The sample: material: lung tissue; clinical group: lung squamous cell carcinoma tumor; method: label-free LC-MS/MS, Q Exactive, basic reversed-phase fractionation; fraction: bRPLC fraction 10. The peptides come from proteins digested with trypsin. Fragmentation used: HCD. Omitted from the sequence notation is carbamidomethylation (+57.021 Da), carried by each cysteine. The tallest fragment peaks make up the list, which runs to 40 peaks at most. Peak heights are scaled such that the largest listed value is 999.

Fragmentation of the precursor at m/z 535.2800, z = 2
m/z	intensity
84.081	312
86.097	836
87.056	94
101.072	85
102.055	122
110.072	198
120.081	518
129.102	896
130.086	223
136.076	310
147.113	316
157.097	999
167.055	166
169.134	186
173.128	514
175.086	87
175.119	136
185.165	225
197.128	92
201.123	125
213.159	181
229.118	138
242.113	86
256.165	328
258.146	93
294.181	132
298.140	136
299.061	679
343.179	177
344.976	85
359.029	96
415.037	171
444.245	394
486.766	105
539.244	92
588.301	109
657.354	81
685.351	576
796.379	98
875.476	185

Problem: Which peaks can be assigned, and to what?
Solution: 84.081 imm K-NH3 | 86.097 imm L/I | 102.055 imm E | 129.102 a1 | 130.086 y1-NH3 | 147.113 y1 | 157.097 b1 | 201.123 int VE-CO | 229.118 int VE | 242.113 int PGS | 256.165 b2 | 258.146 y2-H2O | 298.140 int PAE | 343.179 y7++ | 444.245 y4 | 539.244 int PGSPAE | 588.301 y6 | 685.351 y7 | 796.379 y8-H2O

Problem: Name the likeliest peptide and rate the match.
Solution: [Carbamyl]-LVEPGSPAEK (very strong, 99%)

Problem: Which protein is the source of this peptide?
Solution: Na(+)/H(+) exchange regulatory cofactor NHE-RF1 (NHERF1, O14745), residues 41 to 50.